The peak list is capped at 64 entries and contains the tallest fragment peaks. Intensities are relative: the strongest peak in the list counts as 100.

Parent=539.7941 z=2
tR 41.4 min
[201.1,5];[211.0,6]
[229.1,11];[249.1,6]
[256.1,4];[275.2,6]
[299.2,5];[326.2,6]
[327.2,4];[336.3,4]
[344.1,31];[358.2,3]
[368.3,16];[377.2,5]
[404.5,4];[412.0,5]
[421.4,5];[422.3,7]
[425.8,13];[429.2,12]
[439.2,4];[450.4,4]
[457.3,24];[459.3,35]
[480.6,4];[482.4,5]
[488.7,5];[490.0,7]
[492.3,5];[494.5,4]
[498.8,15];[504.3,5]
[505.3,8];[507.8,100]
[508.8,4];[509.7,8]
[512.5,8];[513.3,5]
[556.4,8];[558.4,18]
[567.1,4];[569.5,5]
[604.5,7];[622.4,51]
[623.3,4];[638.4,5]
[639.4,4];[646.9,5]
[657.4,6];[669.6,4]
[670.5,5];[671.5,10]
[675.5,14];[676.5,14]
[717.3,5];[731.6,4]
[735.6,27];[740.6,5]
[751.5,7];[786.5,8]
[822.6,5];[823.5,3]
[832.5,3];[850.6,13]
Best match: (+27.99)-SLDLVTM(+15.99)KK - moderate or S(+27.99)LDLVTM(+15.99)KK - very low
The site of the modification is ambiguous.
Precursor neutral mass: 1077.574 Da
Annotation, taking the likeliest candidate: 201.1 [a2], 229.1 [b2], 275.2 [y2], 326.2 [b3-H2O], 344.1 [b3], 368.3 [y6++], 422.3 [y3], 425.8 [y7++], 439.2 [b4-H2O], 457.3 [b4], 505.3 [y4-H2O], 556.4 [b5], 622.4 [y5], 623.3 [y5 13C], 657.4 [b6], 735.6 [y6], 786.5 [b7-H2O], 832.5 [y7-H2O], 850.6 [y7]

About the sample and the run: Species sampled: Rattus norvegicus. Recorded for this sample: material: brain membranes; extract: affinity purified protein complexes, in-gel tryptic digest. Proteolysis: trypsin. Instrument for these spectra: LTQ Orbitrap Elite. Expect fragment mass errors of up to 0.5 m/z.